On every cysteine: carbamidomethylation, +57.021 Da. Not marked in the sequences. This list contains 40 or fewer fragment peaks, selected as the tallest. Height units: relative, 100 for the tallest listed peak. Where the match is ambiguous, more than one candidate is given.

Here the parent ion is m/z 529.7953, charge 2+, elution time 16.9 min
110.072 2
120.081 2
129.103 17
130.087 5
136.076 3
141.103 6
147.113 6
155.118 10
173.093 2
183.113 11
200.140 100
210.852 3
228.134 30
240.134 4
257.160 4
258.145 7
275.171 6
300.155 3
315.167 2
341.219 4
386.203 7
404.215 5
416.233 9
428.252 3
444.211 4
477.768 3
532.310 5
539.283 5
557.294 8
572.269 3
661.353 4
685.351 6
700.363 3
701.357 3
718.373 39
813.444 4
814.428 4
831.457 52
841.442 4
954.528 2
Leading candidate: NIIGEKEQK - secure
PTMs: none; Precursor mass error: -0.7 ppm; Intensity explained: 80%; Bonds covered: 7 of 8; Protein match: Phosphoribosylformylglycinamidine synthase (purL, Q18CW3); Order taken from the database: N1-I2
Marked peaks: 129.103 y1-H2O, 130.087 y1-NH3, 147.113 y1, 200.140 a2, 228.134 b2, 257.160 y2-H2O, 258.145 y2-NH3, 275.171 y2, 300.155 internal-IGE, 315.167 internal-GEK, 341.219 b3, 386.203 y3-H2O, 404.215 y3, 416.233 y7(2+), 428.252 internal-IGEK, 444.211 internal-GEKE, 532.310 y4, 661.353 y5, 700.363 y6-H2O, 718.373 y6, 813.444 y7-H2O, 814.428 y7-NH3, 831.457 y7

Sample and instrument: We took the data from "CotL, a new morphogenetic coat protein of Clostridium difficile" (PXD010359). Organism of origin: Clostridioides difficile 630. Sample details: strain: 630; material: spores; extract: total spore proteins, urea 8 M. Cleavage enzyme: trypsin. How were the spectra acquired? On Q Exactive HF, using HCD.